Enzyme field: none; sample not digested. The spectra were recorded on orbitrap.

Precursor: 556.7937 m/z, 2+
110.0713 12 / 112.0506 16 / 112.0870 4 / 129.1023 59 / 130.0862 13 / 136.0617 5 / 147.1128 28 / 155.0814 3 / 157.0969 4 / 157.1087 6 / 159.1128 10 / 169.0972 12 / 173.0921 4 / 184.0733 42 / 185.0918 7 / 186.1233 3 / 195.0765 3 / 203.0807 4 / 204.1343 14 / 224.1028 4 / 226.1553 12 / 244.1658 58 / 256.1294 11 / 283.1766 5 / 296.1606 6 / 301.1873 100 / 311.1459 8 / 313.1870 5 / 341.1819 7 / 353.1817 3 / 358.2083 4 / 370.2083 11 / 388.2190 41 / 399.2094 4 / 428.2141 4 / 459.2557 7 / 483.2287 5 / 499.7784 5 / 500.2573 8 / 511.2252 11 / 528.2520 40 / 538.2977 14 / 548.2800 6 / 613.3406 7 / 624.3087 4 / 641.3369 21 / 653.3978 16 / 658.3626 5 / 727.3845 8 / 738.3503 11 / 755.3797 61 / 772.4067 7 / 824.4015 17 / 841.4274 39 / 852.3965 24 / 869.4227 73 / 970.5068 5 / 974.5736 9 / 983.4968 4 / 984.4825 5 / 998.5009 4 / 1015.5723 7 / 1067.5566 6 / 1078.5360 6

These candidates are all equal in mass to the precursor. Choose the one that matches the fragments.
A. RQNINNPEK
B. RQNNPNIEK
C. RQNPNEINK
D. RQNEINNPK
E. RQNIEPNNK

RQNEINNPK, choice D. For the b and y ions, the match counts are 2 for A, 2 for B, 2 for C, 8 for D and 3 for E.

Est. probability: 99%
Annotation:
immonium R-NH3 112.0870
y1-H2O 129.1023
y1-NH3 130.0862
y1 147.1128
y2-H2O 226.1553
y2 244.1658
y3-NH3 341.1819
y3 358.2083
b3 399.2094
a4 500.2573
b4-NH3 511.2252
b4 528.2520
precursor-NH3 2+ 548.2800
a5 613.3406
b5-NH3 624.3087
b5 641.3369
a6 727.3845
b6-NH3 738.3503
b6 755.3797
a7 841.4274
b7-NH3 852.3965
b7 869.4227